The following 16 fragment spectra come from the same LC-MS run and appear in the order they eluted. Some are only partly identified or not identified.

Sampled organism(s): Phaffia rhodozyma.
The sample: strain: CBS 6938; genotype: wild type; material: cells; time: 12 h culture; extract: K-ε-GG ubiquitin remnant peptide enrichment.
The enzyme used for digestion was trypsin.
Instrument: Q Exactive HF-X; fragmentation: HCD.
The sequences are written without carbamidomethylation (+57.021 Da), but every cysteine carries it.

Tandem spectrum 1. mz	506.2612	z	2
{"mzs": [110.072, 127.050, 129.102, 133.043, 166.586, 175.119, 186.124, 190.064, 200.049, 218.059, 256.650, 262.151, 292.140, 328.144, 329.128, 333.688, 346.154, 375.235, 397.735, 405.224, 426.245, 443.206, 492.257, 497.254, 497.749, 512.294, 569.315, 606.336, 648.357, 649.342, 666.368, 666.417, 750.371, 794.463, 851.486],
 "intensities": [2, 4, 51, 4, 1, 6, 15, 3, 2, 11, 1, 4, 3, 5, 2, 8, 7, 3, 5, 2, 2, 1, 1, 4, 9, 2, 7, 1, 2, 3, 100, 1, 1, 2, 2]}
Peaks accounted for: 110.072: imm H | 133.043: a1+ | 175.119: y1+ | 186.124: internal GK | 190.064: a2+ | 200.049: b2-H2O+ | 218.059: b2+ | 256.650: y4++ | 262.151: y2+ | 292.140: internal PGH | 328.144: b3-H2O+ | 329.128: b3-NH3+ | 333.688: y6++ | 346.154: b3+ | 375.235: y3+ | 397.735: y7++ | 405.224: internal PGHI | 426.245: y8++ | 443.206: b4+ | 492.257: internal PGHIS | 497.254: precursor-H2O++ | 497.749: precursor-NH3++ | 512.294: y4+ | 569.315: y5+ | 648.357: y6-H2O+ | 649.342: y6-NH3+ | 666.368: y6+ | 750.371: b7+ | 794.463: y7+ | 851.486: y8+
Proposed peptide: CGKPGHISR
Confidence: high

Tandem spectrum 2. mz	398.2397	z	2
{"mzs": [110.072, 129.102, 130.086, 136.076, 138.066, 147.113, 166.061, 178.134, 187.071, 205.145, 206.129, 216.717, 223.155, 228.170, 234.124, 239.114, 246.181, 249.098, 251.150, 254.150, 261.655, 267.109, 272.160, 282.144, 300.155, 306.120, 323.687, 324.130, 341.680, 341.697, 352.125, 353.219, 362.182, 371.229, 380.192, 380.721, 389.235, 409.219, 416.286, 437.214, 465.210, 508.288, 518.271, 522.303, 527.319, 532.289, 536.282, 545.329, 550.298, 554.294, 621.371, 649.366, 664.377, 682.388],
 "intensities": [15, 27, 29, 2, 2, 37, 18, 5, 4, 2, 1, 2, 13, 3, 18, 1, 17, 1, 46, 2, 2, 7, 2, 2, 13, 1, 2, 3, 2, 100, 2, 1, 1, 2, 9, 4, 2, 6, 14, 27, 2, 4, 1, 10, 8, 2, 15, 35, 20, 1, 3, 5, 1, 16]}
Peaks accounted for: 110.072: imm H | 129.102: y1-H2O+ | 130.086: y1-NH3+ | 147.113: y1+ | 187.071: internal EG | 223.155: a2+ | 228.170: y2-H2O+ | 239.114: internal HE-CO | 246.181: y2+ | 249.098: internal HE-H2O | 251.150: b2+ | 267.109: internal HE | 282.144: internal EGI-H2O | 300.155: internal EGI | 306.120: internal HEG-H2O | 324.130: internal HEG | 341.697: y6++ | 362.182: b3-H2O+ | 380.192: b3+ | 389.235: precursor-H2O++ | 409.219: a4+ | 416.286: y4+ | 437.214: b4+ | 522.303: a5+ | 527.319: y5-H2O+ | 532.289: b5-H2O+ | 545.329: y5+ | 550.298: b5+ | 621.371: a6+ | 649.366: b6+ | 664.377: y6-H2O+ | 682.388: y6+
Proposed peptide: LHEGIVK
Confidence: high

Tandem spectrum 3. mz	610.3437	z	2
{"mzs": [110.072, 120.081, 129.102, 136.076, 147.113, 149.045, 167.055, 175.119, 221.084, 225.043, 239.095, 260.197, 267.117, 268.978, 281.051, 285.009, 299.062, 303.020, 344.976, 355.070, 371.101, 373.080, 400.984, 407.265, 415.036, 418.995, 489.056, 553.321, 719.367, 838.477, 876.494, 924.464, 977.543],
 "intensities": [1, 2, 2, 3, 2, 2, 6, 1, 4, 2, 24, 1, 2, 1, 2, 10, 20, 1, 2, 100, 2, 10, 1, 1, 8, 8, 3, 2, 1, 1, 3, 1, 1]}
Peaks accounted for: 120.081: imm F | 129.102: y1-H2O+ | 147.113: y1+ | 260.197: y2+ | 407.265: y3+ | 876.494: y8+ | 977.543: y9+
Proposed peptide: K[GG]TGQGNIFIK
Confidence: fairly high

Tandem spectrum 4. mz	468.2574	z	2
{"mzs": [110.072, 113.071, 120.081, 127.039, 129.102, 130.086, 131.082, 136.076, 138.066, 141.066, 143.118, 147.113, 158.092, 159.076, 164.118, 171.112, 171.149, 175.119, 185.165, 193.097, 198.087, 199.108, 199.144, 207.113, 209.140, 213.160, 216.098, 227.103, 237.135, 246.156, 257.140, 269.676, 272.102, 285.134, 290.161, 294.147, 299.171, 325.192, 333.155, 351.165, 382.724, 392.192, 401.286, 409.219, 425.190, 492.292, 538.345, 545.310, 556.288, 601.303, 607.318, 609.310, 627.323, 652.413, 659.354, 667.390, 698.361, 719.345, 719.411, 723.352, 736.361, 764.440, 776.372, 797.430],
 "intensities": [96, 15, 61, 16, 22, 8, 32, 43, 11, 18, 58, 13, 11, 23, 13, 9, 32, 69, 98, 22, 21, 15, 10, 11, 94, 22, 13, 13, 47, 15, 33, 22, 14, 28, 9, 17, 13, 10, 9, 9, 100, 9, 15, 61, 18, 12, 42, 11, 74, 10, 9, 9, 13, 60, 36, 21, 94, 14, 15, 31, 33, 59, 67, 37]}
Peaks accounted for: 129.102: y1-H2O+ | 130.086: y1-NH3+ | 147.113: y1+ | 185.165: a2+ | 213.160: b2+ | 294.147: y2+ | 425.190: y3+ | 545.310: y5-CH4SO+ | 609.310: y5+ | 659.354: y6-CH4SO+ | 723.352: y6+
Proposed peptide: LVNALMM[Oxidation]K
Confidence: fairly high
Next best: LVNALM[Oxidation]MK [very low]
The peaks do not settle the modification site.
Likely also present: GTGYFYAR, charge 2, m/z 467.73; its peaks: 159.076: b2+ | 175.119: y1+ | 216.098: b3+ | 246.156: y2+ | 409.219: y3+ | 556.288: y4+ | 776.372: y6+

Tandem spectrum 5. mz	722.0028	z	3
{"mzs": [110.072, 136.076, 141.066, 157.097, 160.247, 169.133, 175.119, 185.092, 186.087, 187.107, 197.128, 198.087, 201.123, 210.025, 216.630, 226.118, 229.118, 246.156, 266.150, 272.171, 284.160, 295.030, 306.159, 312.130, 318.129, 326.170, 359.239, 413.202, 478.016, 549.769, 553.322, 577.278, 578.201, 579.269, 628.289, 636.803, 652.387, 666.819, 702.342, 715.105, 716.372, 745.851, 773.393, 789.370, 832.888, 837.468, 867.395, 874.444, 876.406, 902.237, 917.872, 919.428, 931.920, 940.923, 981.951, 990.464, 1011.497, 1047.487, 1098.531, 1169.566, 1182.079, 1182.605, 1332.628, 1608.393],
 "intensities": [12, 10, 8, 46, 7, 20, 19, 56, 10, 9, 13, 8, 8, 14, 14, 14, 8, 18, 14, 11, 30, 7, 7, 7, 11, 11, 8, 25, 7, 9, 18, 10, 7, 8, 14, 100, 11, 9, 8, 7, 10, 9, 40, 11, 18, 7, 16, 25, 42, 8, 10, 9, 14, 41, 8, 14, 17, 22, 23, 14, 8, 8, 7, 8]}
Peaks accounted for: 110.072: imm H | 136.076: imm Y | 157.097: a2+ | 169.133: internal PV-CO | 175.119: y1+ | 185.092: b2+ | 197.128: internal PV | 201.123: internal VE-CO | 229.118: internal VE | 266.150: b3-H2O+ | 272.171: y2+ | 284.160: b3+ | 326.170: internal PVE | 413.202: b4+ | 549.769: y10++ | 666.819: y12++ | 702.342: y13++ | 716.372: y6+ | 745.851: y14++ | 773.393: y7+ | 789.370: y15++ | 832.888: y16++ | 867.395: y17-H2O++ | 874.444: y8+ | 876.406: y17++ | 931.920: y18-H2O++ | 940.923: y18++ | 981.951: y19-NH3++ | 990.464: y19++ | 1011.497: y9+ | 1098.531: y10+ | 1169.566: y11+ | 1332.628: y12+
Proposed peptide: SPVESSSSAYASHTGPSPYPR
Confidence: high

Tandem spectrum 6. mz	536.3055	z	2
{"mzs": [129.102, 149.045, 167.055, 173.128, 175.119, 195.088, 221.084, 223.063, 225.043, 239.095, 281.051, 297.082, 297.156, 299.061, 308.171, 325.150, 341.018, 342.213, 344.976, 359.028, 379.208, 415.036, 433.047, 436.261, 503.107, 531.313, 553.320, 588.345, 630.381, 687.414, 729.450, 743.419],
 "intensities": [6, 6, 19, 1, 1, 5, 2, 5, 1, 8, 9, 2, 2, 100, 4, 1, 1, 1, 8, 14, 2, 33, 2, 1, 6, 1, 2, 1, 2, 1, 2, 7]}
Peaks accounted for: 129.102: y1-H2O+ | 325.150: b4-H2O+ | 531.313: y5+ | 630.381: y6+ | 729.450: y7+
Proposed peptide: EGGVVVVEGVK
Confidence: fairly high

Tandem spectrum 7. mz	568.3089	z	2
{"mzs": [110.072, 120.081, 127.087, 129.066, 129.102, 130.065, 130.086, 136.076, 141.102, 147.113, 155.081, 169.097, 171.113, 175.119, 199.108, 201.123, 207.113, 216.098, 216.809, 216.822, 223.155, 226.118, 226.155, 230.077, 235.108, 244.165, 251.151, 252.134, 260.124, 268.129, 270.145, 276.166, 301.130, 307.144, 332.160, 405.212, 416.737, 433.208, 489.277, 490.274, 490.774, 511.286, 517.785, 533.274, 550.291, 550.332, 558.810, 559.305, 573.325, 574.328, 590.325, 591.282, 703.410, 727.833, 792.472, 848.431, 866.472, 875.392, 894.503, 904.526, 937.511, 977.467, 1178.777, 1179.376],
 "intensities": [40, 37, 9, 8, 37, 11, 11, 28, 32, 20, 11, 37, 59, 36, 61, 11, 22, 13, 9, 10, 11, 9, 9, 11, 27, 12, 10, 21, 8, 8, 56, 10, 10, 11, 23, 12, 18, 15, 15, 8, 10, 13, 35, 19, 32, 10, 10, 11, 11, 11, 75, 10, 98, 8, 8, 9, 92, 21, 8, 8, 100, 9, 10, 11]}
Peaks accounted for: 136.076: imm Y | 141.102: internal PA-CO | 169.097: internal PA | 171.113: a2+ | 175.119: y1+ | 199.108: b2+ | 201.123: internal VT | 207.113: internal AY-CO | 216.098: internal TN | 235.108: internal AY | 252.134: b3-H2O+ | 270.145: b3+ | 276.166: y2+ | 332.160: internal PAY | 405.212: a4+ | 433.208: b4+ | 489.277: y4+ | 517.785: y9++ | 559.305: precursor-H2O++ | 590.325: y5+ | 703.410: y6+ | 866.472: y7+ | 937.511: y8+
Proposed peptide: TPAYLTNVTR
Confidence: high

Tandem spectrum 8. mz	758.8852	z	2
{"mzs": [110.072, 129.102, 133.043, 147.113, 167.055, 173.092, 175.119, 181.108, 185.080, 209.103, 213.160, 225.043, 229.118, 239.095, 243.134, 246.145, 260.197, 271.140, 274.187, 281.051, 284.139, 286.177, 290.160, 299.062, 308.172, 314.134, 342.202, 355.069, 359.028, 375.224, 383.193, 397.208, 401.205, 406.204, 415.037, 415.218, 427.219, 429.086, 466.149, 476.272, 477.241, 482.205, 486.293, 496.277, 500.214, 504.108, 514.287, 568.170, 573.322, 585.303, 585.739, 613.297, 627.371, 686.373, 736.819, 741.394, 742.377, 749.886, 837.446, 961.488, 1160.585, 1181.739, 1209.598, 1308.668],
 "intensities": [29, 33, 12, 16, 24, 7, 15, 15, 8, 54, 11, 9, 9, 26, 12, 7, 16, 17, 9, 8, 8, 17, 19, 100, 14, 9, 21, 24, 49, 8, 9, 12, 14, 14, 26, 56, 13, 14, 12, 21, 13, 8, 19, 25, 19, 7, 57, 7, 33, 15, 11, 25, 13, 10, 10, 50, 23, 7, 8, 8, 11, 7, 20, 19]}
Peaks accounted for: 110.072: imm H | 129.102: y1-H2O+ | 147.113: y1+ | 181.108: a2+ | 209.103: b2+ | 260.197: y2+ | 290.160: b3-H2O+ | 308.172: b3+ | 686.373: y6+ | 749.886: precursor-H2O++ | 961.488: y9+ | 1209.598: y11+ | 1308.668: y12+
Proposed peptide: HAVTFTSSPEEALK
Confidence: fairly high

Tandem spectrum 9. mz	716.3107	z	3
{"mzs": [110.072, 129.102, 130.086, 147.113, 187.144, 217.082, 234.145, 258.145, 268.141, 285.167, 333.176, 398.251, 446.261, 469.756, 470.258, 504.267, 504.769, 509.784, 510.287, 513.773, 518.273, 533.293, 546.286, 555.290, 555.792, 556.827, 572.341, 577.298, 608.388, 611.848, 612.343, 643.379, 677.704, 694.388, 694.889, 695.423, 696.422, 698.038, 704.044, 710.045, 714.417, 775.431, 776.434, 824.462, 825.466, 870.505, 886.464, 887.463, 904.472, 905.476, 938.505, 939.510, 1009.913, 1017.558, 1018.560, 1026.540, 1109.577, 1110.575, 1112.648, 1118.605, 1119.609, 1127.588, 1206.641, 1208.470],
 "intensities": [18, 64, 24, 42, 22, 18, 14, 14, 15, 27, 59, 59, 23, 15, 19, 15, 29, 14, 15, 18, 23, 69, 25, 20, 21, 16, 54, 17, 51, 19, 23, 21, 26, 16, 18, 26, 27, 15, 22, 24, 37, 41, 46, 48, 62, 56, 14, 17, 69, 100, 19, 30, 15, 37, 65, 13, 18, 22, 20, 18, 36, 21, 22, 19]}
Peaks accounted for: 110.072: imm H | 129.102: y1-H2O+ | 130.086: y1-NH3+ | 147.113: y1+ | 1009.913: y16++ | 1208.470: y10+
Proposed peptide: KMEVWQHGTYTCDFCGK
Confidence: low

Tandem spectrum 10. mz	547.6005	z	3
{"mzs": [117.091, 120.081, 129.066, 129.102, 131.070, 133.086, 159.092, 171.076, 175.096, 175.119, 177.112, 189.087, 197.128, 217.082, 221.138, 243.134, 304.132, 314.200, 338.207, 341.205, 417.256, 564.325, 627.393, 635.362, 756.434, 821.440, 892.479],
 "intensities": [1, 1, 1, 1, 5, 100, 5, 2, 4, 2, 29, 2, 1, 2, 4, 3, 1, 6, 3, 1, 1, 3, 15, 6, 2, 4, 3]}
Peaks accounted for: 120.081: imm F | 159.092: imm W | 175.119: y1+ | 189.087: a2+ | 217.082: b2+ | 417.256: y2+ | 564.325: y3+ | 635.362: y4+ | 821.440: y5+ | 892.479: y6+
Proposed peptide: TDTMATQAWAFK[GG]R
Confidence: fairly high

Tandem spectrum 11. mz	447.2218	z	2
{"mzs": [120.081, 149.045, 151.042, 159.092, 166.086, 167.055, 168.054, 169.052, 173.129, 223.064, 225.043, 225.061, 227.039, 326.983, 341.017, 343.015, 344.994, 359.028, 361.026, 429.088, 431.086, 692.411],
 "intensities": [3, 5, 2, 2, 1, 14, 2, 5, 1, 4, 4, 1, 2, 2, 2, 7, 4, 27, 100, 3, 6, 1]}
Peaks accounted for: 159.092: imm W
Proposed peptide: MALGWGMK
Confidence: low

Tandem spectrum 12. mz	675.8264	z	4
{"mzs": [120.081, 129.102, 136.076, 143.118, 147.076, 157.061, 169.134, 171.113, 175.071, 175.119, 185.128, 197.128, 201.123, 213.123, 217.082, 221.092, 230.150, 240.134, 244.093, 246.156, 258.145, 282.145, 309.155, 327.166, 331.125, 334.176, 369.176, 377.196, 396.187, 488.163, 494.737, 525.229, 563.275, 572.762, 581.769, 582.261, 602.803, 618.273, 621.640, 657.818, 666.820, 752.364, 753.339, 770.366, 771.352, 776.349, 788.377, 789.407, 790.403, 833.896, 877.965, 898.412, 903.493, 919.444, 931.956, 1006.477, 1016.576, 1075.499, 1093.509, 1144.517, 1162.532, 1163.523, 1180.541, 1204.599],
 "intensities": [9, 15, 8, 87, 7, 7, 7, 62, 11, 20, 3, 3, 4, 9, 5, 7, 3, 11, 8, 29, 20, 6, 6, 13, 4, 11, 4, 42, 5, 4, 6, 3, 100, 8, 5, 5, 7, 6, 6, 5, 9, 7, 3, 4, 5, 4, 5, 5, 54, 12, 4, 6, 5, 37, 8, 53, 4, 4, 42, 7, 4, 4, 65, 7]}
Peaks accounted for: 120.081: imm F | 129.102: y1-H2O+ | 136.076: imm Y | 602.803: y10++ | 621.640: y16+++ | 752.364: y13++ | 833.896: y14++ | 931.956: y16++ | 1204.599: y10+
Proposed peptide: TSACSLFAPVYNNAPEASKEEMRK
Confidence: low
Likely also present: GLSSSENIWMAR, charge 2, m/z 675.83; its peaks: 171.113: b2+ | 175.119: y1+ | 246.156: y2+ | 258.145: b3+ | 377.196: y3+ | 563.275: y4+ | 788.377: b8+ | 790.403: y6+ | 919.444: y7+ | 1006.477: y8+ | 1093.509: y9+ | 1180.541: y10+

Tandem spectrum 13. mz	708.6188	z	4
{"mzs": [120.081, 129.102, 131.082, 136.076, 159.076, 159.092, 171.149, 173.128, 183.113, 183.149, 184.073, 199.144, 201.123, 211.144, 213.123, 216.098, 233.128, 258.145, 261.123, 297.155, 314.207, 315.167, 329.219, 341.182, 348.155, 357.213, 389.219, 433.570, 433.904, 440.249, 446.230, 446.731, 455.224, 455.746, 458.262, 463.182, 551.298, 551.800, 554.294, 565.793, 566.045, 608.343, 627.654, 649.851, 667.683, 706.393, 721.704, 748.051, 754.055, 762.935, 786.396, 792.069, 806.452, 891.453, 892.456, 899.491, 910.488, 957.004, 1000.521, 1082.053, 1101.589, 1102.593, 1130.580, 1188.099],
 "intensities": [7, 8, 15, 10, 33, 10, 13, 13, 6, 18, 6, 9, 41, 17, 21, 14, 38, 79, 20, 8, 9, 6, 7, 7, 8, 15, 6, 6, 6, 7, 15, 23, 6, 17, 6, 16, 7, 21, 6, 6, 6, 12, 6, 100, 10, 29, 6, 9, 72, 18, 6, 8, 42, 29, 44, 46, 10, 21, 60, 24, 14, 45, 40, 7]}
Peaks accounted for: 131.082: a2+ | 136.076: imm Y | 159.076: b2+ | 159.092: imm W | 171.149: internal VV-CO | 173.128: internal VT-CO | 183.113: internal VT-H2O | 183.149: internal LP-CO | 199.144: internal VV | 201.123: internal VT | 211.144: internal LP | 216.098: internal TN | 233.128: internal PY-CO | 258.145: b3+ | 261.123: internal PY | 297.155: internal VTN-H2O | 314.207: internal SLL | 315.167: internal VTN | 329.219: a4+ | 348.155: internal PYS | 357.213: b4+ | 389.219: internal PYK | 433.570: y11+++ | 433.904: y11+++ isotope | 440.249: b5-H2O+ | 455.746: y8++ | 458.262: b5+ | 463.182: internal PYSD | 554.294: b6-H2O+ | 649.851: y11++ | 706.393: y12++ | 721.704: y18+++ | 754.055: y19+++ | 762.935: y13++ | 792.069: y20+++ | 806.452: y14++ | 899.491: y15++ | 910.488: y8+ | 957.004: y16++ | 1000.521: y17++ | 1082.053: y18++ | 1130.580: y19++
Proposed peptide: SAVVTNPYSDWSLLPYKPSNPSRPR
Confidence: high

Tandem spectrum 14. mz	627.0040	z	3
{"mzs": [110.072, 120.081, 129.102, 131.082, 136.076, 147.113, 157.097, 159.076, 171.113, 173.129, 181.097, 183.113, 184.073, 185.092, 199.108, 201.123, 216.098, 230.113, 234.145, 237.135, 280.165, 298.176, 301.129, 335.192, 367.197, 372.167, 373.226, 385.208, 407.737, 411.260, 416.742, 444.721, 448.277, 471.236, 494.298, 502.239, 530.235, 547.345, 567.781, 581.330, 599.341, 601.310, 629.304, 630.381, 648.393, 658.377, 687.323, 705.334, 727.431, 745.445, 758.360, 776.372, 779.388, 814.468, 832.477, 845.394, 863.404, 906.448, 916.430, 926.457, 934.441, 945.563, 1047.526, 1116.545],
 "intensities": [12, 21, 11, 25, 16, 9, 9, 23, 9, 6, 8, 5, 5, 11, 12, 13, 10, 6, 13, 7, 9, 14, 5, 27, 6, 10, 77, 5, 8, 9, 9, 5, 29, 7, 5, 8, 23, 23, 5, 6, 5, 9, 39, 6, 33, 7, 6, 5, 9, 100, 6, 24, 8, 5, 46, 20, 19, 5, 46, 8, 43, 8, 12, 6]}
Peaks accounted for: 110.072: imm H | 120.081: imm F | 129.102: y1-H2O+ | 131.082: a2+ | 136.076: imm Y | 147.113: y1+ | 157.097: internal SP-CO | 159.076: b2+ | 171.113: internal PT-CO | 173.129: internal LS-CO | 181.097: internal PT-H2O | 183.113: internal LS-H2O | 185.092: internal SP | 199.108: internal PT | 201.123: internal LS | 230.113: b3+ | 234.145: y2+ | 237.135: internal HV | 280.165: internal LSP-H2O | 298.176: internal LSP | 301.129: internal YH | 335.192: y3+ | 372.167: internal AYH | 373.226: y7++ | 385.208: internal SPTV | 407.737: y8-H2O++ | 411.260: internal PTVL | 416.742: y8++ | 448.277: y4+ | 471.236: internal AYHV | 502.239: a5+ | 530.235: b5+ | 547.345: y5+ | 567.781: b11++ | 599.341: internal PTVLTS | 601.310: a6+ | 629.304: b6+ | 630.381: y6-H2O+ | 648.393: y6+ | 727.431: y7-H2O+ | 745.445: y7+ | 758.360: b7-H2O+ | 776.372: b7+ | 814.468: y8-H2O+ | 832.477: y8+ | 845.394: b8-H2O+ | 863.404: b8+ | 906.448: a9+ | 916.430: b9-H2O+ | 934.441: b9+ | 945.563: y9+ | 1047.526: b10+ | 1116.545: b11-H2O+
Proposed peptide: SAAYHVFSALSPTVLTSK
Confidence: high

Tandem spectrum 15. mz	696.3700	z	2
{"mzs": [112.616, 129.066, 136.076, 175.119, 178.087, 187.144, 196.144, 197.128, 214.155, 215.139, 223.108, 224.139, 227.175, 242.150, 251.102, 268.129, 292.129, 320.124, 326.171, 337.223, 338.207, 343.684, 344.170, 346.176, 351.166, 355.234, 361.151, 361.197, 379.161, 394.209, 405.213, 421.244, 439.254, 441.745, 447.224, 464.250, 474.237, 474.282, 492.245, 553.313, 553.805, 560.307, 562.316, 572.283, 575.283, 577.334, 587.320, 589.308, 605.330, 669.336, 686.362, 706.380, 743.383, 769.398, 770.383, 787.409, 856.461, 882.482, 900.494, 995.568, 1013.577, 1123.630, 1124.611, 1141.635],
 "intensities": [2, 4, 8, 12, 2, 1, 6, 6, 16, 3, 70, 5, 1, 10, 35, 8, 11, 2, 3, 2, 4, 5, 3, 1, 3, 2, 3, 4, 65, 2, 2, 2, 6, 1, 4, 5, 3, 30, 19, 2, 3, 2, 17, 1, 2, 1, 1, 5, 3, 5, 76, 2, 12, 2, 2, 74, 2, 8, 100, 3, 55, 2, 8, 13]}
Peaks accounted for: 136.076: imm Y | 175.119: y1+ | 187.144: internal LT-CO | 197.128: internal LT-H2O | 214.155: internal QI-CO | 215.139: internal LT | 223.108: a2+ | 227.175: internal IL | 242.150: internal QI | 251.102: b2+ | 292.129: internal YQ | 326.171: internal PDL | 343.684: y5++ | 344.170: y2-NH3+ | 351.166: a3+ | 355.234: internal QIL | 361.151: b3-H2O+ | 361.197: y2+ | 379.161: b3+ | 394.209: y6++ | 405.213: internal YQI | 441.745: y7-H2O++ | 464.250: a4+ | 474.237: b4-H2O+ | 474.282: y3+ | 492.245: b4+ | 562.316: y9-H2O++ | 572.283: y4-NH3+ | 577.334: a5+ | 587.320: b5-H2O+ | 589.308: y4+ | 605.330: b5+ | 669.336: y5-NH3+ | 686.362: y5+ | 706.380: b6+ | 769.398: y6-H2O+ | 770.383: y6-NH3+ | 787.409: y6+ | 882.482: y7-H2O+ | 900.494: y7+ | 995.568: y8-H2O+ | 1013.577: y8+ | 1123.630: y9-H2O+ | 1124.611: y9-NH3+ | 1141.635: y9+
Proposed peptide: SYQILTPDLWR
Confidence: high

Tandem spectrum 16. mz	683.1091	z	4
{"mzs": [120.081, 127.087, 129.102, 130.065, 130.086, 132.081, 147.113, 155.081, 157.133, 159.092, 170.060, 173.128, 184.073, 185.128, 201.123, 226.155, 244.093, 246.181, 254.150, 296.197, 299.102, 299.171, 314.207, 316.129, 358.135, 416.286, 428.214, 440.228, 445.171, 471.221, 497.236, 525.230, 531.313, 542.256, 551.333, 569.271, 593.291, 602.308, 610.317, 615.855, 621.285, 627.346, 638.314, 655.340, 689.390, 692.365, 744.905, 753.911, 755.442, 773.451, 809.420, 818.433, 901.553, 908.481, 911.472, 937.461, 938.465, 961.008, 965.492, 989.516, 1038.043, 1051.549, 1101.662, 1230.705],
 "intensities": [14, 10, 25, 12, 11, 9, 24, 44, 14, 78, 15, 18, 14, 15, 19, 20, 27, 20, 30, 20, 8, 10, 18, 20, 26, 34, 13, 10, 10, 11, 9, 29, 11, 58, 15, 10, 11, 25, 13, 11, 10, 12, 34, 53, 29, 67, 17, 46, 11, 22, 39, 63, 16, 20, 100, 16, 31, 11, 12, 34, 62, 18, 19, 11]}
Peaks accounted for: 120.081: imm F | 127.087: internal PG-CO | 129.102: y1-H2O+ | 130.086: y1-NH3+ | 147.113: y1+ | 155.081: internal PG | 157.133: a2+ | 159.092: imm W | 173.128: internal SL-CO | 185.128: b2+ | 201.123: internal SL | 244.093: internal NE | 246.181: y2+ | 254.150: internal PGV | 299.171: b3+ | 316.129: internal WE | 358.135: internal NEN | 416.286: y4+ | 428.214: b4+ | 440.228: internal PGVW | 445.171: internal WEE | 471.221: internal NENI | 525.230: b5-NH3+ | 531.313: y5+ | 542.256: b5+ | 551.333: y9++ | 569.271: internal PGVWE | 615.855: y10++ | 627.346: a6+ | 638.314: b6-NH3+ | 655.340: b6+ | 689.390: y11++ | 692.365: y17+++ | 744.905: y12-H2O++ | 753.911: y12++ | 755.442: y6-H2O+ | 773.451: y6+ | 809.420: b8+ | 818.433: y13++ | 901.553: y7+ | 908.481: b9+ | 911.472: y14++ | 961.008: y15++ | 989.516: y16++ | 1038.043: y17++ | 1101.662: y9+ | 1230.705: y10+
Proposed peptide: LANENIPGVWEEFESLKK[GG]DGLVK
Confidence: high